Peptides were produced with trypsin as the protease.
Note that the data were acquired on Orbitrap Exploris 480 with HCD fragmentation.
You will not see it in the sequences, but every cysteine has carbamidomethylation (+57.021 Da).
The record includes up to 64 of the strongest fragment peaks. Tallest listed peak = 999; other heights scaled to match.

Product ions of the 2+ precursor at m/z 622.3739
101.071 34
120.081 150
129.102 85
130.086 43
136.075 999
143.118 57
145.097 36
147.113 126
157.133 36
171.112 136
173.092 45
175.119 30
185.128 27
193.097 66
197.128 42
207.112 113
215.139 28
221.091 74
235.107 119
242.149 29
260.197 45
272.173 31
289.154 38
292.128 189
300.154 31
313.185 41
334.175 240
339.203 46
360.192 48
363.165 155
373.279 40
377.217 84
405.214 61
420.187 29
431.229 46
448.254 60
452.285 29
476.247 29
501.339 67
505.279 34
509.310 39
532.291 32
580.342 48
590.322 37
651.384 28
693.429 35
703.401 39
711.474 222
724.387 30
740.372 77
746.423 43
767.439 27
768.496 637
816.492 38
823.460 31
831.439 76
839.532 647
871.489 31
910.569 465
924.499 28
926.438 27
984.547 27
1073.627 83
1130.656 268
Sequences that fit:
* IGYAAGPIQLIK, firm
Chemical formula: C59H98N14O15 | Theoretical neutral mass: 1242.7336 Da | Error: -0.3 ppm | Bond coverage: 10 of 11 | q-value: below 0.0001 | Precursor neutral mass: 1242.733 Da | Order taken from the database: P7-I8
Peak assignments:
101.071 34 immonium Q
120.081 150 ?
129.102 85 y1-H2O
130.086 43 y1-NH3
136.075 999 immonium Y
143.118 57 a2
145.097 36 ?
147.113 126 y1
157.133 36 ?
171.112 136 b2
173.092 45 ?
175.119 30 ?
185.128 27 ?
193.097 66 int(GY-CO)
197.128 42 ?
207.112 113 int(YA-CO)
215.139 28 ?
221.091 74 int(GY)
235.107 119 int(YA)
242.149 29 int(IQ)
260.197 45 y2
272.173 31 ?
289.154 38 ?
292.128 189 int(GYA)
300.154 31 ?
313.185 41 ?
334.175 240 b3
339.203 46 int(PIQ)
360.192 48 ?
363.165 155 int(GYAA)
373.279 40 y3
377.217 84 a4
405.214 61 b4
420.187 29 ?
431.229 46 ?
448.254 60 a5
452.285 29 int(PIQL)
476.247 29 b5
501.339 67 y4
505.279 34 ?
509.310 39 ?
532.291 32 ?
580.342 48 ?
590.322 37 ?
651.384 28 ?
693.429 35 ?
703.401 39 ?
711.474 222 y6
724.387 30 ?
740.372 77 ?
746.423 43 ?
767.439 27 ?
768.496 637 y7
816.492 38 ?
823.460 31 ?
831.439 76 ?
839.532 647 y8
871.489 31 ?
910.569 465 y9
924.499 28 ?
926.438 27 ?
984.547 27 b10
1073.627 83 y10
1130.656 268 y11